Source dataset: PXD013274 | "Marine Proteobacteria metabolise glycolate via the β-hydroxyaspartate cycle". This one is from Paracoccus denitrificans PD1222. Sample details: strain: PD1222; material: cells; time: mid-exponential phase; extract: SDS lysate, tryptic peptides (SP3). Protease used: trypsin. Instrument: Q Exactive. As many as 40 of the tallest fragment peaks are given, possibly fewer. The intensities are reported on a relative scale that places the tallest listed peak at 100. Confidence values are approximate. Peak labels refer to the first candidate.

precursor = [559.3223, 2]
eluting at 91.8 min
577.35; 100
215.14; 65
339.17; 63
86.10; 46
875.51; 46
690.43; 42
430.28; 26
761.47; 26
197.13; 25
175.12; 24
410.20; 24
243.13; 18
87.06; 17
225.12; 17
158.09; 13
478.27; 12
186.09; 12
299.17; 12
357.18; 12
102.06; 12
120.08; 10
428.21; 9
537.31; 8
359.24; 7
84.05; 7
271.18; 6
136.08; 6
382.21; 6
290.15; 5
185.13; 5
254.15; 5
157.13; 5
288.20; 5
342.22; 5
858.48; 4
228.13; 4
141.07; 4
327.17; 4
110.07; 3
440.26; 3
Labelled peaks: y5 (577.35), a2 (215.14), b3-H2O (339.17), Imm-L/I (86.10), y8 (875.51), y6 (690.43), y4 (430.28), y7 (761.47), y1 (175.12), b4-H2O (410.20), b2 (243.13), Imm-N (87.06), b2-H2O (225.12), y1-NH3 (158.09), int(NA) (186.09), int(LNA) (299.17), b3 (357.18), a1 (102.06), Imm-F (120.08), b4 (428.21), y3 (359.24), Imm-E-H2O (84.05), y2-NH3 (271.18), int(FAA) (290.15), int(AI) (185.13), int(AI-CO) (157.13), y2 (288.20), y3-NH3 (342.22), y8-NH3 (858.48), int(LN) (228.13)
Peptide call: ELNAIFAAIR [very strong, 99%]
Calculated monoisotopic mass: 1116.6291 Da | Error: +0.8 ppm | Bonds covered: 8 of 9 | Measured neutral mass: 1116.630 Da